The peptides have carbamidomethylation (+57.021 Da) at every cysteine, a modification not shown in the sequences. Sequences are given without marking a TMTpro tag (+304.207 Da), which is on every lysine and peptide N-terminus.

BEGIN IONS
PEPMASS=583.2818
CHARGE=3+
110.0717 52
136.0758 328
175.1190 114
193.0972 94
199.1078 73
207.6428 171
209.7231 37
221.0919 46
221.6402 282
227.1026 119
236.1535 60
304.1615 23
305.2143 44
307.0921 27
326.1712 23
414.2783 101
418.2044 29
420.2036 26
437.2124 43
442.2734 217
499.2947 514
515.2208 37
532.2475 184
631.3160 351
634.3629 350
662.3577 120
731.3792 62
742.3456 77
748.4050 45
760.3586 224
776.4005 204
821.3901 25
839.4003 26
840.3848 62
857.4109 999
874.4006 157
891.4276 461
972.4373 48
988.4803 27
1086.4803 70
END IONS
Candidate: HGYNDPEVNNER - 0.99
Chemical formula: C67[13C]7H111N21[15N]2O26
Bonds covered: 11 of 11
Protein's organism: Python bivittatus
Stretches of unproven order: none
Peak assignments: 175.1190 [y1], 304.1615 [y2], 418.2044 [y3], 532.2475 [y4], 631.3160 [y5], 760.3586 [y6], 857.4109 [y7], 972.4373 [y8], 1086.4803 [y9], 442.2734 [b1], 221.6402 [b1^2+], 499.2947 [b2], 662.3577 [b3], 776.4005 [b4], 891.4276 [b5], 988.4803 [b6], 515.2208 [y4-NH3], 742.3456 [y6-H2O], 839.4003 [y7-H2O], 840.3848 [y7-NH3], 420.2036 [y7-H2O^2+], 874.4006 [b5-NH3], 437.2124 [b5-H2O^2+], 414.2783 [a1], 634.3629 [a3], 748.4050 [a4], 193.0972 [internal GY-CO], 199.1078 [internal PE-CO], 221.0919 [internal GY], 227.1026 [internal PE], 326.1712 [internal PEV], 110.0717 [Imm-H], 136.0758 [Imm-Y], 305.2143 [whole tag]

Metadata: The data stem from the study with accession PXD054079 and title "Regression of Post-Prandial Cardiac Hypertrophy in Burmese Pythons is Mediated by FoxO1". Derived from Python bivittatus. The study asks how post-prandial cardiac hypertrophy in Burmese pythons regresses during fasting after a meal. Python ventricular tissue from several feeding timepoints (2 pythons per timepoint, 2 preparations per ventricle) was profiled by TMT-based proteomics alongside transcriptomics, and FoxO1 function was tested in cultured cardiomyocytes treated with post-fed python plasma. Recorded for this sample: material: heart ventricle tissue; mixed: pooled feeding timepoints (TMT multiplex). Cleavage enzyme: trypsin. Source instrument: Q Exactive HF-X. Charge deconvolution was applied to those fragments whose charge was readable.